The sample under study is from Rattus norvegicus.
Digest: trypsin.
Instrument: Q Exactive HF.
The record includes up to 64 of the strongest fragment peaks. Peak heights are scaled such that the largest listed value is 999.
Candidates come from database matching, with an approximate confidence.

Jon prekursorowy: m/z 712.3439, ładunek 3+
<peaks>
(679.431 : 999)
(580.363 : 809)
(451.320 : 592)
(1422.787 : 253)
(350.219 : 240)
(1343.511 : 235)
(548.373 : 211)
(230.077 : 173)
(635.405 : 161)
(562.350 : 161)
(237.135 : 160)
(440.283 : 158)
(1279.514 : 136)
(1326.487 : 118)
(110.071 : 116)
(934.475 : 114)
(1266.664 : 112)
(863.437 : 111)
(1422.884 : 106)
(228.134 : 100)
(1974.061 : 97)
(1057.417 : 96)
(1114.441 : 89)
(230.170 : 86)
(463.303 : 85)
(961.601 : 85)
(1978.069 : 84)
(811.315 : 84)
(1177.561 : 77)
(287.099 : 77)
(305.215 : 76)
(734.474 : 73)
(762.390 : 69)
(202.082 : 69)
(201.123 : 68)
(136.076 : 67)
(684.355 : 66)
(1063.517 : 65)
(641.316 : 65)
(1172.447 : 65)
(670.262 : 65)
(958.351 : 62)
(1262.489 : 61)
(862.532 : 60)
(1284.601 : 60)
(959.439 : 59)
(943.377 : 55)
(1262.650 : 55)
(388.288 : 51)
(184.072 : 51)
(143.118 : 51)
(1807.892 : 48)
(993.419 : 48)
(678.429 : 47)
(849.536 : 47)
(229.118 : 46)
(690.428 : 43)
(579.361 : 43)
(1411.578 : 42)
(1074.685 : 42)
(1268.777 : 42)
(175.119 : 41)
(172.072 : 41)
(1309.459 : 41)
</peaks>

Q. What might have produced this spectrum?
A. NDGNC(+57.02)IHM(+15.99)VDNGIVEK(+304.21) (prob. 0.99)

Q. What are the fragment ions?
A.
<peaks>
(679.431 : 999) y3
(580.363 : 809) y2
(451.320 : 592) y1
(1422.787 : 253) ?
(350.219 : 240) ?
(1343.511 : 235) b12
(548.373 : 211) ?
(230.077 : 173) b2
(635.405 : 161) ?
(562.350 : 161) y2-H2O
(237.135 : 160) ?
(440.283 : 158) ?
(1279.514 : 136) b12-CH4SO
(1326.487 : 118) b12-NH3
(110.071 : 116) imm. H
(934.475 : 114) ?
(1266.664 : 112) ?
(863.437 : 111) ?
(1422.884 : 106) ?
(228.134 : 100) ?
(1974.061 : 97) ?
(1057.417 : 96) b9
(1114.441 : 89) ?
(230.170 : 86) ?
(463.303 : 85) ?
(961.601 : 85) ?
(1978.069 : 84) ?
(811.315 : 84) b7
(1177.561 : 77) ?
(287.099 : 77) b3
(305.215 : 76) intact tag
(734.474 : 73) ?
(762.390 : 69) ?
(202.082 : 69) a2
(201.123 : 68) int. VE-CO
(136.076 : 67) ?
(684.355 : 66) ?
(1063.517 : 65) ?
(641.316 : 65) ?
(1172.447 : 65) b10
(670.262 : 65) ?
(958.351 : 62) b8
(1262.489 : 61) ?
(862.532 : 60) ?
(1284.601 : 60) ?
(959.439 : 59) ?
(943.377 : 55) ?
(1262.650 : 55) ?
(388.288 : 51) ?
(184.072 : 51) ?
(143.118 : 51) ?
(1807.892 : 48) ?
(993.419 : 48) b9-CH4SO
(678.429 : 47) ?
(849.536 : 47) y5
(229.118 : 46) int. VE
(690.428 : 43) ?
(579.361 : 43) ?
(1411.578 : 42) ?
(1074.685 : 42) ?
(1268.777 : 42) ?
(175.119 : 41) ?
(172.072 : 41) int. GN
(1309.459 : 41) ?
</peaks>

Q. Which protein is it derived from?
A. Rap1 GTPase-GDP dissociation stimulator 1 (Rap1gds1, A0A0G2K1D2), residues 346 to 361.

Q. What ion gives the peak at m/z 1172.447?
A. The ion b10 gives the peak at m/z 1172.447; it corresponds to the first 10 residues (NDGNCIHMVD), charge 1+.

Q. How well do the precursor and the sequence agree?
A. Since the calculated m/z is 712.3442, the error works out to -0.4 ppm.

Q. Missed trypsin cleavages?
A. Count: 0.